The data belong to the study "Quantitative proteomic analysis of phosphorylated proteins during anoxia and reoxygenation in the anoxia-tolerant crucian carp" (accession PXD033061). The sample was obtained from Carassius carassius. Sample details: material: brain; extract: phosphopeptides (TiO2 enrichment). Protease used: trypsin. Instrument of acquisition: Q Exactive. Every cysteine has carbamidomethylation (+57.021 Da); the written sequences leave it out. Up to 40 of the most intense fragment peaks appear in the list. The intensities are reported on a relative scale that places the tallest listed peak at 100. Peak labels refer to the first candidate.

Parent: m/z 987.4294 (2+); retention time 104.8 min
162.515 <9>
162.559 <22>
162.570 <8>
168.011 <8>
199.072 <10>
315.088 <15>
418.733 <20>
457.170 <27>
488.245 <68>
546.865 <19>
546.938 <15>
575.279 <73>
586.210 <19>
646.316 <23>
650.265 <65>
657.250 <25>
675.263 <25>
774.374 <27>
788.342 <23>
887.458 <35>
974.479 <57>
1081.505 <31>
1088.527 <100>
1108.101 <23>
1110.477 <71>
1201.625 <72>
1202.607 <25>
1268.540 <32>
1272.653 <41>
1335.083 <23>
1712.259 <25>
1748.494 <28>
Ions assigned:
y4 488.245
y5 575.279
y6 646.316
y7 774.374
y8 887.458
y10 1088.527
y11 1201.625
y12 1272.653
b6-H3PO4 675.263
b7-H3PO4 788.342
Likeliest peptide: EFS[Phospho]EEALNSLQASPSER
Confidence: confident
PTMs: phosphorylation on S3; Calculated mass: 1972.8415 Da; Matched intensity: 46%; Protein match: ADP-ribose pyrophosphatase, mitochondrial (LOC113047435, A0A6P6JXP4); Measured neutral mass: 1972.844 Da; Order not shown by the fragments: E1-E5, N8-S9, P14-R17